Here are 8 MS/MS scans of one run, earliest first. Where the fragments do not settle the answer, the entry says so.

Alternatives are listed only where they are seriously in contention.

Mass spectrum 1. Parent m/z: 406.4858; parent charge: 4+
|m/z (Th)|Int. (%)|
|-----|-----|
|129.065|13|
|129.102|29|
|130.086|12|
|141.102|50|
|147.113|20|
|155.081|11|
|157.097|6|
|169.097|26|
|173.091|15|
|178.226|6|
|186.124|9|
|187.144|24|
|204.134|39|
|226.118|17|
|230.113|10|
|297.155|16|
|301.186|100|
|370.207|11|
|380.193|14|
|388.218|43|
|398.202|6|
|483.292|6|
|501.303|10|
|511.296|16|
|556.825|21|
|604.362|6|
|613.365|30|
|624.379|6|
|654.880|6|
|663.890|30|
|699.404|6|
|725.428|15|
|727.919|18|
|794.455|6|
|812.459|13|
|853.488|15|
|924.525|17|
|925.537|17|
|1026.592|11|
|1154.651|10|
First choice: PAGATLERPKTLSPGK (0.99)
PTMs: none
Calculated monoisotopic mass: 1621.9152 Da
Precursor error: -0.7 ppm
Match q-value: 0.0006
Protein's organism: Homo sapiens
Order taken from the database: P1-A2, E7-T11
Annotated peaks: 301.186 (y3), 141.102 (a2), 388.218 (y4), 204.134 (y2), 613.365 (y11++), 663.890 (y12++), 129.102 (y1-H2O), 169.097 (b2), 556.825 (y10++), 147.113 (y1), 727.919 (y14++), 226.118 (b3), 297.155 (b4), 511.296 (int(ERPK)), 173.091 (int(AT)), 380.193 (b5-H2O), 129.065 (int(AG)), 130.086 (y1-NH3), 370.207 (y4-H2O), 155.081 (int(PG)), 501.303 (y5), 230.113 (int(GAT)), 186.124 (y2-H2O), 398.202 (b5), 654.880 (y12-H2O++), 604.362 (y11-H2O++), 699.404 (y13++), 483.292 (y5-H2O)

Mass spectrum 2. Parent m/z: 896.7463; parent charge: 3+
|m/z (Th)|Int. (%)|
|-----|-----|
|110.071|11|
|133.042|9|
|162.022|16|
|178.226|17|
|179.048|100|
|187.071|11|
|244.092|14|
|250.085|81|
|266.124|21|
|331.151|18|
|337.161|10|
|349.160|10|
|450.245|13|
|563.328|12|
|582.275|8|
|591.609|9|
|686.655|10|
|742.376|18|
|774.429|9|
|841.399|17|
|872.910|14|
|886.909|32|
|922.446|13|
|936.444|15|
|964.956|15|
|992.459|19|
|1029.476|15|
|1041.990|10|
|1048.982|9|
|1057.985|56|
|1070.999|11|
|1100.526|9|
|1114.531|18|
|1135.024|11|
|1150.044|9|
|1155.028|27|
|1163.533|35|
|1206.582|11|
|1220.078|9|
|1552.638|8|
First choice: NPHQALLHTANRPEDEC[Carbamidomethyl]VGEGLAC[Carbamidomethyl] (0.90)
PTMs: carbamidomethylation on C17 and carbamidomethylation on C24
Calculated monoisotopic mass: 2687.2180 Da
Precursor error: -0.4 ppm
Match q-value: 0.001
Protein's organism: Homo sapiens
Order taken from the database: N1-H3, Q4-A5, H8-C17, G19-E20
Annotated peaks: 179.048 (y1), 250.085 (y2), 1163.533 (b21++), 1155.028 (b21-NH3++), 266.124 (int(HQ)), 992.459 (b17++), 331.151 (b3-H2O), 244.092 (int(GEG)), 450.245 (int(HQAL)), 1070.999 (y19++), 110.071 (Imm-H), 187.071 (int(GE)), 1135.024 (b20++), 1041.990 (b18++), 349.160 (b3), 337.161 (int(HQA)), 1220.078 (b22++), 774.429 (b7), 133.042 (Imm-C(cam))

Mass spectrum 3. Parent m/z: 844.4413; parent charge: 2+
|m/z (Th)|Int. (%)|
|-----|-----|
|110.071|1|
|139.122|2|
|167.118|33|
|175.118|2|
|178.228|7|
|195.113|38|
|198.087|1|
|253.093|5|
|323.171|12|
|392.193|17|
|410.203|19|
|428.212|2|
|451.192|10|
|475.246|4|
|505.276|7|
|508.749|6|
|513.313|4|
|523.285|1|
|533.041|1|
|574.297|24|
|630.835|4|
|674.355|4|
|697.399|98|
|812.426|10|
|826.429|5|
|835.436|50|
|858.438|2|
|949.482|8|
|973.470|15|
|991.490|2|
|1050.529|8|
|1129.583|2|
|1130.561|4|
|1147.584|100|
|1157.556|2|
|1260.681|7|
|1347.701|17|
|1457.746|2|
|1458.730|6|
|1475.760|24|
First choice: [Acetyl]-GLQSLPTHDPSPLQR (0.40)
Annotated peaks: 1147.584 (y10), 697.399 (y6), 835.436 (precursor-H2O++), 195.113 (b2-H2O), 574.297 (y10++), 1475.760 (y13), 410.203 (b4-H2O), 1347.701 (y12), 973.470 (b9-H2O), 323.171 (b3-H2O), 812.426 (y7), 451.192 (int(PTHD)), 949.482 (y8), 1050.529 (y9), 1260.681 (y11), 1458.730 (y13-NH3), 253.093 (int(HD)), 475.246 (y8++), 1130.561 (y10-NH3), 630.835 (y11++), 513.313 (y4), 674.355 (y12++), 1129.583 (y10-H2O), 1157.556 (b11-H2O), 175.118 (y1), 1457.746 (y13-H2O), 858.438 (b8-H2O), 991.490 (b9), 428.212 (b4), 110.071 (Imm-H), 523.285 (b5-H2O)

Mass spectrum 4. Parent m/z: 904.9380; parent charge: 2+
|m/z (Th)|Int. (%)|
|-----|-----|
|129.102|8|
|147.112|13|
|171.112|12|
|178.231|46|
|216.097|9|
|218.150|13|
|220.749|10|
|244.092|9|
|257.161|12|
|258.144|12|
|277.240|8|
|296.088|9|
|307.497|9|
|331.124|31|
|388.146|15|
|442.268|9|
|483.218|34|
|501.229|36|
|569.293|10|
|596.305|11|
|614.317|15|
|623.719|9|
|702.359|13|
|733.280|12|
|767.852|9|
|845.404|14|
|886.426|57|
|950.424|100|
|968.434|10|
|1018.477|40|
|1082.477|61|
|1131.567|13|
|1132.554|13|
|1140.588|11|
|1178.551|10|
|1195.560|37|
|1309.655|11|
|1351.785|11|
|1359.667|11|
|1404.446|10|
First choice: LGSQDLLNW[Oxidation]C[Carbamidomethyl]M[Oxidation]QIAK (0.75)
Annotated peaks: 1082.477 (y8), 1018.477 (y8-CH4SO), 1195.560 (y9), 501.229 (b5), 483.218 (b5-H2O), 331.124 (int(SQD)), 614.317 (b6), 388.146 (int(GSQD)), 147.112 (y1), 218.150 (y2), 1131.567 (y9-CH4SO), 702.359 (y6-CH4SO), 258.144 (b3), 171.112 (b2), 596.305 (b6-H2O), 1359.667 (y11-CH4SO), 968.434 (y7), 767.852 (y12-NH3++), 442.268 (y4-NH3), 129.102 (y1-H2O)

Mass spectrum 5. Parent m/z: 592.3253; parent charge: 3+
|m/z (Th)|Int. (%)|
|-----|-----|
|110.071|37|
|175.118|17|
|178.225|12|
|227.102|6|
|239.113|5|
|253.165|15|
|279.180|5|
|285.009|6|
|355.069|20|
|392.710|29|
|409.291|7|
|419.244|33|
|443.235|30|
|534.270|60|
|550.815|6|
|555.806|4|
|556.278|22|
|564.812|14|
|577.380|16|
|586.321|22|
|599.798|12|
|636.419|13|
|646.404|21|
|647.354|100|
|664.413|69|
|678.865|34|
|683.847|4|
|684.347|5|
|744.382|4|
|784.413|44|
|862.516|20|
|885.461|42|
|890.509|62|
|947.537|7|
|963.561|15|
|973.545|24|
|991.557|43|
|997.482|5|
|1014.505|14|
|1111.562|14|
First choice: [Delta:H(2)C(2)]-LRLPASPETHLDMLR (0.85)
PTMs: an acetaldehyde adduct on the N-terminus
Calculated monoisotopic mass: 1773.9560 Da
Precursor error: -1.1 ppm
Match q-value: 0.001
Protein's organism: Homo sapiens
Order taken from the database: L1-L3, P4-A5
Annotated peaks: 647.354 (y5), 664.413 (b6), 890.509 (b8), 534.270 (y4), 784.413 (y6), 991.557 (b9), 885.461 (y7), 110.071 (Imm-H), 678.865 (b12++), 419.244 (y3), 443.235 (y7++), 392.710 (y6++), 973.545 (b9-H2O), 586.321 (precursor-H2O+++), 556.278 (y9++), 646.404 (b6-H2O), 862.516 (a8), 175.118 (y1), 577.380 (b5), 963.561 (a9), 564.812 (b10++), 1111.562 (y9), 1014.505 (y8), 636.419 (a6), 599.798 (y10++), 409.291 (b3), 227.102 (int(PE)), 997.482 (y8-NH3), 239.113 (int(TH)), 684.347 (y12++ 13C), 279.180 (b2-NH3), 744.382 (b13++), 683.847 (y12++), 555.806 (b10-H2O++)

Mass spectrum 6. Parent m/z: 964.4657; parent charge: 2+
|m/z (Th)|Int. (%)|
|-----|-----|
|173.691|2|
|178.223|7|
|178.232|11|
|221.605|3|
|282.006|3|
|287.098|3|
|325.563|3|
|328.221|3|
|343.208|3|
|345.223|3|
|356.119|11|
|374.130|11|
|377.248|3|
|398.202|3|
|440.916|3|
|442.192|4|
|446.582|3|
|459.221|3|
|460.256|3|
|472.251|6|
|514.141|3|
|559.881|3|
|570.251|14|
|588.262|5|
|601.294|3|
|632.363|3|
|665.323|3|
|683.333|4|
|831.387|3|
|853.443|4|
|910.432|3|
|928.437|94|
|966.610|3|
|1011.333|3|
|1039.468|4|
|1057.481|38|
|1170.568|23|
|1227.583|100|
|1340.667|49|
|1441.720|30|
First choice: SGGGDLTLGLEPSE[Methyl]EEAPR (0.85)
PTMs: methylation on E14
Calculated monoisotopic mass: 1926.9171 Da
Precursor error: -0.1 ppm
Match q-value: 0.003
Protein's organism: Homo sapiens
Order taken from the database: S1-D5, S13-E14, A17-R19
Annotated peaks: 1227.583 (y11), 928.437 (y8), 1340.667 (y12), 1057.481 (y9), 1441.720 (y13), 1170.568 (y10), 570.251 (b7-H2O), 356.119 (b5-H2O), 374.130 (b5), 472.251 (y4), 588.262 (b7), 853.443 (b10-H2O), 683.333 (b8-H2O), 1039.468 (y9-H2O), 343.208 (y3), 287.098 (int(GGGD)), 328.221 (int(LTL)), 910.432 (y8-H2O), 601.294 (y5), 831.387 (y7)

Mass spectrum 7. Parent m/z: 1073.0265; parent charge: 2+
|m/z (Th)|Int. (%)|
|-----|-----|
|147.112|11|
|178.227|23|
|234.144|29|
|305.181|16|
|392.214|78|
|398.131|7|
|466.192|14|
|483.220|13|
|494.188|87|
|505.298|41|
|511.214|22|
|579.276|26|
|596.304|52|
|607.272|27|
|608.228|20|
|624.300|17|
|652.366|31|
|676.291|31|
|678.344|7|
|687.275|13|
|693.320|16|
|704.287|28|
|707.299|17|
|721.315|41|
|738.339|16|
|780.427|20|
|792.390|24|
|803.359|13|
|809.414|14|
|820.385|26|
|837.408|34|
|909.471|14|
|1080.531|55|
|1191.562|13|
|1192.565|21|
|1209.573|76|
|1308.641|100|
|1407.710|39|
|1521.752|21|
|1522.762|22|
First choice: LGED[Dehydrated]NINVVEGNEQFISASK (0.65); else LGE[Dehydrated]DNINVVEGNEQFISASK (0.25)
Localization is not certain.
Protein's organism: Bos taurus
Annotated peaks (first sequence): 1308.641 (y12), 494.188 (b5-NH3), 392.214 (y4), 1209.573 (y11), 1080.531 (y10), 596.304 (a6), 505.298 (y5), 721.315 (b7-NH3), 1407.710 (y13), 837.408 (b8), 652.366 (y6), 234.144 (y2), 607.272 (b6-NH3), 820.385 (b8-NH3), 1522.762 (y14 13C), 511.214 (b5), 1521.752 (y14), 780.427 (y7), 624.300 (b6), 738.339 (b7), 305.181 (y3), 909.471 (y8), 809.414 (y15-NH3++), 1191.562 (y11-H2O), 483.220 (a5), 147.112 (y1), 398.131 (int(GED[Dehydrated]N))

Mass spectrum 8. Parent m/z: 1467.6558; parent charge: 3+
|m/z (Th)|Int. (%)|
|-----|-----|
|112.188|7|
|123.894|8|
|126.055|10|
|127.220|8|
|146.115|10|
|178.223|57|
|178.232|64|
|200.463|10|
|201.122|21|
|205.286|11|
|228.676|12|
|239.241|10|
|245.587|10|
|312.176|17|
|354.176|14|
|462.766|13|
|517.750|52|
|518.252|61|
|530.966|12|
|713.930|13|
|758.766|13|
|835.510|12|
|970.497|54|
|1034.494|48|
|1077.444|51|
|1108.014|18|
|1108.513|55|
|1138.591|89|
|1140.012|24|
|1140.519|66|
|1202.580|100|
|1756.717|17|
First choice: SLLEDDDMGDLVDAEEYLVPQQGFFC[Carbamidomethyl]PDPAPGAGGM[Oxidation]VHHR (0.25); else SLLEDDDMGDLVDAEEYLVPQQGFFC[Carbamidomethyl]PDPAP[Oxidation]GAGGMVHHR (0.10)
Localization is not certain.
Annotated peaks (first sequence): 1202.580 (y12), 518.252 (y10++ 13C), 970.497 (y10-CH4SO), 517.750 (y10++), 1034.494 (y10), 1140.012 (y21++), 201.122 (b2), 1108.014 (y21-CH4SO++), 312.176 (y2), 354.176 (int(PQQ))

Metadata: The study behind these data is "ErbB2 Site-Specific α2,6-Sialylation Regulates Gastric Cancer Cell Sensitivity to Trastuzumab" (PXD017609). Species of origin: Homo sapiens. ErbB2 immunoprecipitation, SDS-PAGE, ~185 kDa band excised, reduced, alkylated, in-gel trypsin digestion; nanoLC C18 on Orbitrap Fusion Lumos, top-10 DDA with HexNAc oxonium ion (m/z 204.087) triggered stepped HCD and CID. Sample conditions: material: ErbB2 immunoprecipitate, gel band. Proteolysis was carried out with trypsin. Tandem mass spectra were obtained by HCD.